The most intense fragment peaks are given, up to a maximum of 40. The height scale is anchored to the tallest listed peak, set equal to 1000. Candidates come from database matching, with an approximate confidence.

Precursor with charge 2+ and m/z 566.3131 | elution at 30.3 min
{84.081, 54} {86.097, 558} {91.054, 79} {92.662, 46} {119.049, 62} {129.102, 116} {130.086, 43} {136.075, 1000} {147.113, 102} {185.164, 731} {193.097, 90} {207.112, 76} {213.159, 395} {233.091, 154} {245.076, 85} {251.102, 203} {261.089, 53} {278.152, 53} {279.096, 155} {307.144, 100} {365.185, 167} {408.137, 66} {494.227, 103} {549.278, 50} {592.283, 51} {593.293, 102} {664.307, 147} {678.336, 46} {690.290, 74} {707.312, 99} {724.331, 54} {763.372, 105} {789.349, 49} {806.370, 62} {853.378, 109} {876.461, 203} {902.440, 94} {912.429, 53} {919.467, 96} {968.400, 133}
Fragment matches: imm K-NH3 at 84.081, imm L/I at 86.097, y1-H2O at 129.102, y1-NH3 at 130.086, y1 at 147.113, a2 at 185.164, b2 at 213.159, y2 at 307.144, y4 at 592.283, y5-NH3 at 690.290, y5 at 707.312, y6-NH3 at 789.349, y6 at 806.370, y7-NH3 at 902.440, y7 at 919.467
Best candidate: IVLVDNK(carb)C(cam)K
P(correct): 0.85
Mods: carbamylation on K7 and carbamidomethylation on C8
Molecular formula: C48H86N14O15S
Matched intensity: 44%
Backbone bonds with an ion: 6 of 8
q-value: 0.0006
Taxon: Homo sapiens

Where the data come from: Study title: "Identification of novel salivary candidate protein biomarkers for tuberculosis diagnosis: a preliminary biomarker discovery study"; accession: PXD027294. Material from Homo sapiens was analysed. Salivary proteins methanol/chloroform precipitated, FASP trypsin digestion, C18 desalting; nanoLC C18 (60 min 6-40% acetonitrile gradient) on Q Exactive Orbitrap, top-10 data-dependent acquisition, positive mode. Sample details: material: saliva. Digestion: trypsin. Instrument: Q Exactive; fragmentation: HCD.